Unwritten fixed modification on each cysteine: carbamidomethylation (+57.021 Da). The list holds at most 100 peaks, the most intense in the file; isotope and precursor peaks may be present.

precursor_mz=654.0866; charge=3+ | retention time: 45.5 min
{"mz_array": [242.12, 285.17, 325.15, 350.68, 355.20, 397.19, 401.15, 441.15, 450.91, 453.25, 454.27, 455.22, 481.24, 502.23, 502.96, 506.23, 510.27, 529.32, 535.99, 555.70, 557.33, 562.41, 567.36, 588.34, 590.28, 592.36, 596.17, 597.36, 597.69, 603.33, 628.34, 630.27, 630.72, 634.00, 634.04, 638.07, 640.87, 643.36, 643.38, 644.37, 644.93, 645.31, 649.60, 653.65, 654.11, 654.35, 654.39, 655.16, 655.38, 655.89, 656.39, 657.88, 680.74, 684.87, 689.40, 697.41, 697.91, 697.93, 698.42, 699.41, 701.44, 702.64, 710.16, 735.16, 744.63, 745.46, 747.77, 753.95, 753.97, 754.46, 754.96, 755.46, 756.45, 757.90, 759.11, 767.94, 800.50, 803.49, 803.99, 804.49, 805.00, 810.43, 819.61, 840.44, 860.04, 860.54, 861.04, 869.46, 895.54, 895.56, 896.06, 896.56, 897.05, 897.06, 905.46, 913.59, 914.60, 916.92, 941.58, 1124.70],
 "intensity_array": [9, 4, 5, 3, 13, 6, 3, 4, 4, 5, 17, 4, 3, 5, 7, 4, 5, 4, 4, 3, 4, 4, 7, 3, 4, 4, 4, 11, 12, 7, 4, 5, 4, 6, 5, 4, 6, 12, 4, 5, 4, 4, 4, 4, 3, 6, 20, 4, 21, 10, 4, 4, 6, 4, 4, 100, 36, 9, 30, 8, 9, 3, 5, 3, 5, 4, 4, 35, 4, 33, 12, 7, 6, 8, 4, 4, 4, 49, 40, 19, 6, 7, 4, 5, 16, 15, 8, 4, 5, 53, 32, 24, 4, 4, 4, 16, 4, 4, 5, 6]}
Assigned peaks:
m/z 529.32: y5
m/z 643.36: y6 +N
m/z 941.58: y9 +GKL
m/z 697.41: y13++
m/z 753.95: y14++ +L
m/z 803.49: y15++ +V
m/z 860.04: y16++ +L
m/z 895.56: y17++ +A
m/z 597.69: y17+++
m/z 242.12: b3 +AVA
m/z 355.20: b4 +L
m/z 454.27: b5 +V
m/z 567.36: b6 +L
m/z 455.22: b5 M+1
Possible identities:
* AVALVLPNLKGKLNGIALR [99%]
PTMs: none
Theoretical neutral mass: 1959.2357 Da
Precursor mass error: +1.2 ppm
Share of listed intensity explained: 34%
Precursor neutral mass: 1959.238 Da

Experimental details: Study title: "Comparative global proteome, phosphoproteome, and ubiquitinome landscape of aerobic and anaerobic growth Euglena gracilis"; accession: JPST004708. Organism of origin: Euglena gracilis. Recorded for this sample: strain: NIES-48; material: cells; treatment: aerobic; medium: nitrogen-free modified Cramer-Myers medium pH 3.5; extract: K-epsilon-GG ubiquitin remnant peptide enrichment; method: timsTOF HT, 60 min gradient, DDA. Digested with trypsin. Expect fragment mass errors of up to 0.5 m/z.